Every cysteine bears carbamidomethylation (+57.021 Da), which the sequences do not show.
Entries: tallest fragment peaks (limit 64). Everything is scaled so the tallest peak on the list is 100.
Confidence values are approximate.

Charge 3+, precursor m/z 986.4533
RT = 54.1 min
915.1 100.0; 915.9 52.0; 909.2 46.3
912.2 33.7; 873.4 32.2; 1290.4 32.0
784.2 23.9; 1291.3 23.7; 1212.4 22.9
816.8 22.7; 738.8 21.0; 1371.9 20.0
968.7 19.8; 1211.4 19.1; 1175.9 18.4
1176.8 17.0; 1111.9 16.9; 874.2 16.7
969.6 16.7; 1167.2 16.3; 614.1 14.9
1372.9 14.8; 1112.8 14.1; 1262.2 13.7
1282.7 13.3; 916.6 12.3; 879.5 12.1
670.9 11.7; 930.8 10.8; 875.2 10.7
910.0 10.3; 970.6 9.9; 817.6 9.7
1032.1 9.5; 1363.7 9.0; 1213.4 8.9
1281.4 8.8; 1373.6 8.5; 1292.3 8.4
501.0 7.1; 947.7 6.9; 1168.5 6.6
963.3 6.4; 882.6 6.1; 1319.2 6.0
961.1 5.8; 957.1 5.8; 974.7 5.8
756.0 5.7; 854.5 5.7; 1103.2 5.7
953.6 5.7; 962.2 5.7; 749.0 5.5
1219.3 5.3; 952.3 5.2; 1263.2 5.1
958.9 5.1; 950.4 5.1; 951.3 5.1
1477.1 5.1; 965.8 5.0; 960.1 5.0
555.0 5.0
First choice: TLYGTAQCTTDLRPEDCAQCLDAAVK
Confidence: 99%
PTMs: only the fixed ones; Precursor error: +0.5 ppm; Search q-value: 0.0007; Cleavage: one end was not made by the enzyme; Order not fixed by the main ion series: T1-L2, P14-E15, C17-K26
Peak annotations:
738.8 y_13(2+)
816.8 y_14(2+)
873.4 y_15(2+)
930.8 y_16(2+)
1032.1 y_18(2+)
1111.9 y_19(2+)
1175.9 y_20(2+)
1211.4 y_21(2+)
1262.2 y_22(2+)
1290.4 y_23(2+)
915.1 y_24(3+)
1212.4 b_11
854.5 b_15(2+)
912.2 b_16(2+)
1167.2 y_20-H2O(2+)
909.2 y_24-H2O(3+)
1213.4 b_11 isotope

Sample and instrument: Enzyme: trypsin. The fragments were produced by CID. Fragment masses are of low resolution, good to about 0.5 m/z.